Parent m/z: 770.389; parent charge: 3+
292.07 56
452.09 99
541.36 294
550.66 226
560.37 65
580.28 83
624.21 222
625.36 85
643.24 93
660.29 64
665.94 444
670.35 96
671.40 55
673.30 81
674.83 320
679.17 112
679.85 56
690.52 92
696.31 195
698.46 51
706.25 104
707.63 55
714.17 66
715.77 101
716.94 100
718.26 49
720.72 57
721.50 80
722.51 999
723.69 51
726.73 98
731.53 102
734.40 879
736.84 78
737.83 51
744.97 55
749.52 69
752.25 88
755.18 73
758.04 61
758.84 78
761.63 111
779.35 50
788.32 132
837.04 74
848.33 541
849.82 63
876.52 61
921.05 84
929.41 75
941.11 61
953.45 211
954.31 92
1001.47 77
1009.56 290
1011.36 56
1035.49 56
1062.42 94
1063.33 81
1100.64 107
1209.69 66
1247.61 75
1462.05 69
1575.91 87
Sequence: [TMT6plex]-VLVPEGEFFTLNPGQC[Carbamidomethyl]C[Carbamidomethyl]L
Posterior probability: 99%
Theoretical neutral mass: 2308.1435 Da | Matched intensity: 62% | Backbone bonds with an ion: 11 of 17 | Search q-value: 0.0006 | Protein: dCTP deaminase (PAPYR_8186, A0ABQ8UFS3) | Protein positions: 104-121 | Taxon: Paratrimastix pyriformis | Neutral mass: 2308.145 Da
Matched peaks: y(2) at 292.07, y(3) at 452.09, y(4) at 580.28, y(6) at 734.40, y(7) at 848.33, y(9) at 1062.42, b(3) at 541.36, b(7) at 953.45, b(8) at 1100.64, b(9) at 1247.61, b(9)^2 at 624.21, b(10)^2 at 674.83, b(11)^2 at 731.53, b(12) at 1575.91, b(12)^2 at 788.32, b(13)^2 at 837.04, b(15)^2 at 929.41, b(16)^2 at 1009.56, b(5)-H2O at 749.52, b(10)-H2O^2 at 665.94, b(11)-H2O^2 at 722.51, b(12)-H2O^2 at 779.35, b(7) 13C at 954.31

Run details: The sample originates from Paratrimastix pyriformis. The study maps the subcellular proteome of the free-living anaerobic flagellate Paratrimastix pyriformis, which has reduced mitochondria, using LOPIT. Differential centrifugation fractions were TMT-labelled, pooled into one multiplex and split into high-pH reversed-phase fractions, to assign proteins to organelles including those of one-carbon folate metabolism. Conditions of this sample: material: cells; tmt channels: differential centrifugation subcellular fractions (LOPIT). The digestion used trypsin. The spectra come from Orbitrap Fusion, and fragmentation was by CID. MS2 resolution: low (0.5 m/z tolerance).